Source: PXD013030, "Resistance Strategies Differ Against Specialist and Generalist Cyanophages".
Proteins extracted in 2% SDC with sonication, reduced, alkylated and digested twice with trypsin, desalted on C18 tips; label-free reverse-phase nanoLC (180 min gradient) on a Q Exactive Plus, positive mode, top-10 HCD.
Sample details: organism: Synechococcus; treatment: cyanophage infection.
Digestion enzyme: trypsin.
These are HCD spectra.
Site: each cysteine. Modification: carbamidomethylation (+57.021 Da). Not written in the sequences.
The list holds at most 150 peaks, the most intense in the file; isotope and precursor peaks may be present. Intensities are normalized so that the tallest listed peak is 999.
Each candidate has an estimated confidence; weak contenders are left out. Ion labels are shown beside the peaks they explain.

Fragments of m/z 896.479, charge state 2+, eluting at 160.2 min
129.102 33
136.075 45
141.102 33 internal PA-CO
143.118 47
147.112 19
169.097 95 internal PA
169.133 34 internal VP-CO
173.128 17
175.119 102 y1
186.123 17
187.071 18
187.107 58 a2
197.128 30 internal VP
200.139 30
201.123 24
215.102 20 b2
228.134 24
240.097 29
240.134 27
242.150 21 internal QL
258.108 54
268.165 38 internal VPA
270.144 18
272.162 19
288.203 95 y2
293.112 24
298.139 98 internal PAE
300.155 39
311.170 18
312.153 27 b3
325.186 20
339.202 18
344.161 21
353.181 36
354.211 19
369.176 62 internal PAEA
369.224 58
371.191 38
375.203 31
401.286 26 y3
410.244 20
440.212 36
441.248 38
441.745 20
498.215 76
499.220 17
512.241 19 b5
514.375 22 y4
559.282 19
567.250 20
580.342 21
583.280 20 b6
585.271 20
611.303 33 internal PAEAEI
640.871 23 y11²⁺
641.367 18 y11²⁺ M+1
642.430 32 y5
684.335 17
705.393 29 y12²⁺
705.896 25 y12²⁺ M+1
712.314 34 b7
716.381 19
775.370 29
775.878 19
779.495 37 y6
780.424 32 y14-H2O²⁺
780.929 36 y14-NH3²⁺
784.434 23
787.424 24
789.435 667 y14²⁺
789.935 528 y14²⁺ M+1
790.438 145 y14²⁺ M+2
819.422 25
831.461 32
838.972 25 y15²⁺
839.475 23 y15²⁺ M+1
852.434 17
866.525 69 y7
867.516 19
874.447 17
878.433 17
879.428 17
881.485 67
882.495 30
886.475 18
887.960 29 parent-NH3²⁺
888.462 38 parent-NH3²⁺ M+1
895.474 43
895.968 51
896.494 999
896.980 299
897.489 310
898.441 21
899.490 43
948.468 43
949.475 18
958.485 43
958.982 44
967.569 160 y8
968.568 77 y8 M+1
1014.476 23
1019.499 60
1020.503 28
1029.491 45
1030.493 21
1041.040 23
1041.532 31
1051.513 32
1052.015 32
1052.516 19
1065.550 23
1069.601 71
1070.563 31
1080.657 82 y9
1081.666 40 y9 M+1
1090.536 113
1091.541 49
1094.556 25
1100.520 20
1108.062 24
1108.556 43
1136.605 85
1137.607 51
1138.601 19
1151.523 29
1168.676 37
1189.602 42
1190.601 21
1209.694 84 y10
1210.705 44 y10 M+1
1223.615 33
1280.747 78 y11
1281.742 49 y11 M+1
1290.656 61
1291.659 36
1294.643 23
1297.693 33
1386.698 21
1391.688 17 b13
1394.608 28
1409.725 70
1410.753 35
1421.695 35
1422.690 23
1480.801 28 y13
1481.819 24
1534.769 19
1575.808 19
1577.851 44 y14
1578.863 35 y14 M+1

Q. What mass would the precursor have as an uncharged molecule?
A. Result 1790.943 Da; calc: (m/z − 1.00728) × 2.

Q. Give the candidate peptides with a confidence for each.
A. DVPAEAEITSHQLLLR (confidence 99%)

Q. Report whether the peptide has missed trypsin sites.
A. No, none.

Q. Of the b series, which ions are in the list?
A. b2, b3, b5, b6, b7 and b13.

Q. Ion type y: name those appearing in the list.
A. y1, y2, y3, y4, y5, y6, y7, y8, y9, y10, y11, y12, y13, y14 and y15.

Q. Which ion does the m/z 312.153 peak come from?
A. m/z 312.153 corresponds to b3, i.e. the first 3 residues (DVP), charge 1+.